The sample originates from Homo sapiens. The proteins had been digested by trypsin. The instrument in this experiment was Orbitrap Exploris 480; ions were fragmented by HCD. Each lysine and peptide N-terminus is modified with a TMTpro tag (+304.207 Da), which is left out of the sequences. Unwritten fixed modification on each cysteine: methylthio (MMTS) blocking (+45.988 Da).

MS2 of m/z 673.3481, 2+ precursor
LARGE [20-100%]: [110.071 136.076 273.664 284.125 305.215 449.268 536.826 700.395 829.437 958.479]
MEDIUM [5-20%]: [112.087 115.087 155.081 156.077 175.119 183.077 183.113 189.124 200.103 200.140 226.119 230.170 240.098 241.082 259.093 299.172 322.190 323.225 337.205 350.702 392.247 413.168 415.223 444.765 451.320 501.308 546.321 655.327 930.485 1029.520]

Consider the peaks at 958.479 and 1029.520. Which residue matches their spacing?
The spacing comes out at 71.041. That corresponds to alanine (A), residue mass 71.037.

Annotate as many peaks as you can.
y2 189.124, b1 392.247, b2 449.268, b3 546.321, b5 700.395, b6 829.437, b7 958.479, b8 1029.520, y3-H2O 299.172, a7 930.485, internal-PGE 284.125, internal-PGEE 413.168, intact tag 305.215

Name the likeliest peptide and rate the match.
SGPPGEEAQVA (99%)

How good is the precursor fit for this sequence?
The error is -2.2 ppm, given a calculated m/z of 673.3496.

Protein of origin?
Exosome complex component RRP43 (EXOSC8, Q96B26), residues 95 to 105.

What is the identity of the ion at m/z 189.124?
The identity of the m/z 189.124 peak is y2: the last 2 residues (VA), charge 1+.

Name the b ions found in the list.
b1, b2, b3, b5, b6, b7 and b8.